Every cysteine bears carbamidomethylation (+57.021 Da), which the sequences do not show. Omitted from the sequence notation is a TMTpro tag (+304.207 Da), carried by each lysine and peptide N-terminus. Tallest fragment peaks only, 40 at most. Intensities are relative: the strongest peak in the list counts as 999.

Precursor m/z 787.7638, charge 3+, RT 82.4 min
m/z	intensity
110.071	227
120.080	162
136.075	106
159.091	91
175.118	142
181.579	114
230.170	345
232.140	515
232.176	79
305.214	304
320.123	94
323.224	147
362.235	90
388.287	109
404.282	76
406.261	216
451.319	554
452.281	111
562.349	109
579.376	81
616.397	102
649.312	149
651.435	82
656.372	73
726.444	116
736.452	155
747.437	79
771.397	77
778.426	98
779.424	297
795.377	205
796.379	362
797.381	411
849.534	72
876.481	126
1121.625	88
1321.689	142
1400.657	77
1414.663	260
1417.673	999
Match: TPLMEAAENNHLDAVK - highly likely, 90%
Monoisotopic mass: 2360.2655 Da
Intensity explained: 24%
Backbone bonds with an ion: 7 of 15
From protein: Histone-lysine N-methyltransferase EHMT1 (Ehmt1, Q5DW34)
Protein positions: 806-821
Species: Mus musculus
Observed mass: 2360.270 Da
Order not shown by the fragments: P2-L3, A6-H11, D13-V15
Ion assignments:
m/z 110.071: immonium H
m/z 305.214: tag ion
m/z 406.261: b1
m/z 451.319: y1
m/z 616.397: b3
m/z 736.452: y4
m/z 747.437: b4
m/z 849.534: y5
m/z 876.481: b5

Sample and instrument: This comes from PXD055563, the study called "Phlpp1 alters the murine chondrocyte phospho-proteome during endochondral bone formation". This sample is of Mus musculus origin. The sample: material: chondrocytes; extract: total protein (unenriched); fraction: 01. Protein digestion was performed with trypsin. Tandem mass spectra were obtained on Orbitrap Fusion Lumos.